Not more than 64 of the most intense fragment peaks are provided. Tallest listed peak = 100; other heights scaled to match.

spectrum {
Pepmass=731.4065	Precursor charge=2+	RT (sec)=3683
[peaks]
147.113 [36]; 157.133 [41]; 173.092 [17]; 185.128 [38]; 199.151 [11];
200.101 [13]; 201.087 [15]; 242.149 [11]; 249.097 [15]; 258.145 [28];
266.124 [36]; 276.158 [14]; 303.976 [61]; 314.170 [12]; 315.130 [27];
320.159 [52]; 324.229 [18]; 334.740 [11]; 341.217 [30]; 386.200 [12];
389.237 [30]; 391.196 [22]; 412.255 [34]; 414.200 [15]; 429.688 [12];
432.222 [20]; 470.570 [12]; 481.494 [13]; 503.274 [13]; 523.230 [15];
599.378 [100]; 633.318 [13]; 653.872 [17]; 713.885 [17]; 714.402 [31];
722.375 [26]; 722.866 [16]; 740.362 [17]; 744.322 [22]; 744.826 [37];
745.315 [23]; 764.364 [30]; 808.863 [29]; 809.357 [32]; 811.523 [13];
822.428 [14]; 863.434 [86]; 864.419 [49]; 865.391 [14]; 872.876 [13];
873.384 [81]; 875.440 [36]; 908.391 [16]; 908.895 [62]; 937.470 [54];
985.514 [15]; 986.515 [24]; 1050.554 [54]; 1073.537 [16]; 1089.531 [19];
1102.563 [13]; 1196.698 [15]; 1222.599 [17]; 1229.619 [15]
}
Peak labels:
147.113,y1
249.097,b2-NH3
258.145,y2-H2O
266.124,b2
276.158,y2
324.229,int. PIL
341.217,y6-NH3^2
389.237,y3
432.222,b7^2
523.230,b4
599.378,y5
653.872,y11-H2O^2
764.364,b6
811.523,y7
863.434,b7
1196.698,y10
Possible sequences:
* HQQEQLVPILEK (99%)
PTMs: none
Elemental formula: C65H108N18O20
Theoretical neutral mass: 1460.7987 Da
Mass error: -0.2 ppm
Explained intensity: 29%
Backbone bonds with an ion: 8 of 11
Protein: Fatty acid synthase (FASN, Q71SP7)
Residues: 1109-1120
Organism: Bos taurus
Residues the ladder does not order: H1-Q2, Q3-E4, P8-I9

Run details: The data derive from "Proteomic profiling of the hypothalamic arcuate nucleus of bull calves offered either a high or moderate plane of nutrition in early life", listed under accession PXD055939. Sampled organism(s): Bos taurus. Sample details: material: hypothalamic arcuate nucleus. The sample was digested using trypsin. MS2 spectra: HCD, acquired on Q Exactive HF.